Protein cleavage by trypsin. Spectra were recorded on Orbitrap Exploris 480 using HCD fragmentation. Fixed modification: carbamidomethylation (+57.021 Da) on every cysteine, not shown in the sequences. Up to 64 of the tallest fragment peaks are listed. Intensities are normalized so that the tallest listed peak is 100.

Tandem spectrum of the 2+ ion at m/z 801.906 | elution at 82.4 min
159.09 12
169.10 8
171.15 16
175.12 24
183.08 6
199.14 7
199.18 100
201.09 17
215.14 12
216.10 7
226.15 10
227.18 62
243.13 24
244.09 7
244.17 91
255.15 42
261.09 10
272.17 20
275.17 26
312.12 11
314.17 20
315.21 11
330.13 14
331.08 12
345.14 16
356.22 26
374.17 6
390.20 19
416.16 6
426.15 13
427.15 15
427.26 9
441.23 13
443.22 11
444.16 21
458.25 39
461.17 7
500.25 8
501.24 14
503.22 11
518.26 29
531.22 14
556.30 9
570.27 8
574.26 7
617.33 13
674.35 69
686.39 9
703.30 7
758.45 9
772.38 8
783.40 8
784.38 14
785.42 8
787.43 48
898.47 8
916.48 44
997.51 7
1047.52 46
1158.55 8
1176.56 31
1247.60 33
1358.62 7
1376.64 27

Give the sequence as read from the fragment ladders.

Precursor record: m/z 801.906 | charge 2+ | neutral mass 1601.797 Da.

In the y series, reading runs from the C-terminus and begins at water plus a proton (19.018):
y 275.17: +256.15 = tentatively K + Q, order unknown
y 390.20: +115.03 = D
y 518.26: +128.06 = Q
y 617.33: +99.07 = V
y 674.35: +57.02 = G
y 787.43: +113.08 = L/I
y 916.48: +129.05 = E
y 1047.52: +131.04 = M
y 1176.56: +129.04 = E
y 1247.60: +71.04 = A
y 1376.64: +129.04 = E
From the final y ion to the whole peptide (MH+): 226.16 = perhaps L/I + L/I

Reading the b ions from the N-terminus, with a proton (1.007) as the start:
b2 227.18: +226.17 = perhaps L/I + L/I
b3 356.22: +129.04 = E
b4 427.26: +71.04 = A
b5 556.30: +129.04 = E

From these steps alone: {226.17}EAEMELGVQD{256.15}. Each L may be isoleucine.

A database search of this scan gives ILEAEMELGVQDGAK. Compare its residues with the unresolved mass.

226.17 = IL (calculated 226.168)
256.15 = GAK (calculated 256.154)
Total: 1601.797 Da calculated, 1601.797 Da from the precursor.

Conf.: 99%
Fragment ions: 183.08 -> int EA-H2O; 199.18 -> a2; 201.09 -> int EA; 215.14 -> int LE-CO; 216.10 -> int QD-CO; 227.18 -> b2; 243.13 -> int LE; 244.09 -> int QD; 261.09 -> int EM; 275.17 -> y3; 312.12 -> int EAE-H2O; 314.17 -> int LEA; 330.13 -> int EAE; 356.22 -> b3; 374.17 -> int MEL; 390.20 -> y4; 427.26 -> b4; 461.17 -> int EAEM; 500.25 -> y5-H2O; 501.24 -> y5-NH3; 518.26 -> y5; 556.30 -> b5; 617.33 -> y6; 674.35 -> y7; 787.43 -> y8; 898.47 -> y9-H2O; 916.48 -> y9; 1047.52 -> y10; 1158.55 -> y11-H2O; 1176.56 -> y11; 1247.60 -> y12; 1358.62 -> y13-H2O; 1376.64 -> y13